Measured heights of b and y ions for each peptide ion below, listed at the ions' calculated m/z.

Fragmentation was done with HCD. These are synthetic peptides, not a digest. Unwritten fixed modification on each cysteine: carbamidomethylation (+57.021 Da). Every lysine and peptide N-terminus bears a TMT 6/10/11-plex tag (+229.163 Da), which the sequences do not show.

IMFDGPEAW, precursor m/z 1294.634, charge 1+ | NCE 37
205.10	2% = y1
276.13	2% = y2
343.25	67% = b1
474.29	59% = b2
502.23	2% = y4
621.36	21% = b3
736.39	100% = b4
793.41	19% = b5
890.46	4% = b6
1019.51	22% = b7
1090.54	5% = b8

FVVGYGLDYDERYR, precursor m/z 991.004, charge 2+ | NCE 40
175.12	22% = y1
338.18	18% = y2
377.24	100% = b1
476.31	64% = b2
494.28	9% = y3
575.38	24% = b3
623.33	19% = y4
632.40	24% = b4
795.46	9% = b5
852.48	8% = b6
901.42	6% = y6
965.57	4% = b7
1080.59	9% = b8
1358.68	5% = b10

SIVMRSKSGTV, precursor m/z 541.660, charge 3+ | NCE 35
118.09	15% = y1
219.13	24% = y2
317.20	24% = b1
408.75	44% = b5^2+
430.29	59% = b2
452.27	7% = b6^2+
482.29	7% = y7^2+
529.35	100% = b3
547.81	15% = y8^2+
597.35	22% = y9^2+
653.89	29% = y10^2+
660.40	20% = b4
720.45	12% = y5
753.45	5% = b10^2+
807.48	29% = y6

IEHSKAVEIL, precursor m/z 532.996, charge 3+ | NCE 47
132.10	8% = y1
245.19	4% = y2
305.18	73% = b3^2+
343.25	25% = b1
348.70	52% = b4^2+
472.30	100% = b2
473.30	20% = y4
562.85	22% = b6^2+
563.35	14% = y8^2+
609.36	13% = b3
612.38	7% = b7^2+
676.90	3% = b8^2+
696.39	5% = b4

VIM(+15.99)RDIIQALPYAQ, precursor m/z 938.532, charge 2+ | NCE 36
147.08	49% = y1
218.11	82% = y2
329.24	27% = b1
381.18	17% = y3
442.32	10% = b2
478.23	100% = y4
543.83	5% = b7^2+
591.31	10% = y5
607.86	77% = b8^2+
643.38	92% = b9^2+
699.92	56% = b10^2+
748.45	10% = b11^2+
829.98	9% = b12^2+
860.49	4% = b5
865.50	3% = b13^2+
973.57	1% = b6
1086.65	4% = b7
1214.71	4% = b8
1285.75	9% = b9
1287.71	3% = y11
1398.83	12% = b10

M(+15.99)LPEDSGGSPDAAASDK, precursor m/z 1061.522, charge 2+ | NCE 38
376.28	100% = y1
377.21	52% = b1
490.29	23% = b2
491.30	15% = y2
578.33	26% = y3
649.37	24% = y4
716.39	2% = b4
720.41	14% = y5
791.45	37% = y6
816.88	3% = y15^2+
831.41	9% = b5
873.42	2% = y16^2+
906.47	2% = y7
918.44	1% = b6
1003.53	29% = y8
1032.49	1% = b8
1090.56	4% = y9
1119.52	3% = b9
1147.58	4% = y10
1204.60	7% = y11
1291.63	14% = y12
1331.60	2% = b11
1406.66	4% = y13
1535.70	1% = y14
1632.76	10% = y15
1745.84	1% = y16

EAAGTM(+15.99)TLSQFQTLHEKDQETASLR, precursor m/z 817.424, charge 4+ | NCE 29
175.12	19% = y1
288.20	3% = y2
359.21	7% = b1
375.24	1% = y3
430.25	8% = b2
446.27	3% = y4
501.29	17% = b3
514.94	7% = y11^3+
547.32	10% = y5
558.31	18% = b4
586.32	4% = y13^3+
629.00	3% = y14^3+
638.86	12% = y9^2+
659.36	43% = b5
676.36	6% = y6
678.03	10% = y15^3+
703.38	25% = y10^2+
720.71	4% = y16^3+
749.72	15% = y17^3+
771.91	54% = y11^2+
783.42	3% = b17^3+
787.42	11% = y18^3+
804.42	32% = y7
806.39	31% = b6
821.76	7% = b18^3+
828.45	29% = y12^2+
864.44	6% = b19^3+
878.97	49% = y13^2+
907.44	46% = b7
919.45	8% = y8
931.47	3% = b15^2+
943.00	46% = y14^2+
1016.54	85% = y15^2+
1020.52	15% = b8
1031.53	3% = b24^3+
1080.57	31% = y16^2+
1107.56	14% = b9
1124.08	100% = y17^2+
1180.62	14% = y18^2+
1231.15	10% = y19^2+
1232.13	7% = b18^2+
1235.61	7% = b10
1276.71	7% = y9
1382.68	3% = b11
1405.75	6% = y10
1542.81	6% = y11

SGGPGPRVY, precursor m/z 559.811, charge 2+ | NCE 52
182.08	8% = y1
317.20	15% = b1
374.22	24% = b2
419.74	3% = b7^2+
431.25	100% = b3
528.30	13% = b4
534.30	4% = y4
585.32	64% = b5
591.32	3% = y5
688.38	5% = y6
745.40	3% = y7
802.42	4% = y8

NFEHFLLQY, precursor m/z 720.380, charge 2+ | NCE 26
310.14	16% = y2
379.20	26% = b4^2+
423.22	8% = y3
452.73	69% = b5^2+
491.28	1% = b2
509.27	100% = b6^2+
536.31	2% = y4
565.81	68% = b7^2+
620.32	10% = b3
629.84	69% = b8^2+
683.38	2% = y5
757.38	20% = b4
820.44	1% = y6
904.45	15% = b5
1017.54	21% = b6
1130.62	19% = b7

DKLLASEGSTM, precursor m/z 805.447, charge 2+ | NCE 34
150.06	30% = y1
251.11	44% = y2
338.14	3% = y3
345.20	44% = b1
500.33	92% = b5^2+
543.85	66% = b6^2+
608.37	90% = b7^2+
611.23	2% = y6
636.88	100% = b8^2+
680.40	60% = b9^2+
702.46	18% = b2
730.92	17% = b10^2+
815.54	22% = b3
928.62	24% = b4
999.66	17% = b5
1086.69	9% = b6
1215.73	7% = b7
1265.70	4% = y10
1272.76	6% = b8
1359.79	3% = b9

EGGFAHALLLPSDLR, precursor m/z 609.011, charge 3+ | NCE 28
175.12	3% = y1
288.20	50% = y2
294.16	2% = y5^2+
414.71	73% = b6^2+
450.23	100% = b7^2+
506.77	77% = b8^2+
563.32	62% = b9^2+
567.84	4% = y10^2+
587.31	41% = y5
619.86	17% = b10^2+
691.36	17% = b5
700.40	16% = y6
769.41	8% = b13^2+
813.48	15% = y7
828.42	1% = b6
926.57	12% = y8
997.60	9% = y9

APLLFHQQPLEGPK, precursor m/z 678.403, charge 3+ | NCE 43
237.17	3% = y2^2+
301.21	57% = b1
376.28	26% = y1
398.26	8% = b2
435.27	2% = y6^2+
454.78	15% = b6^2+
473.33	37% = y2
511.34	57% = b3
518.81	20% = b7^2+
530.35	63% = y3
582.84	4% = b8^2+
624.43	100% = b4
659.39	25% = y4
771.50	78% = b5
869.53	31% = y6
908.56	7% = b6
1036.61	1% = b7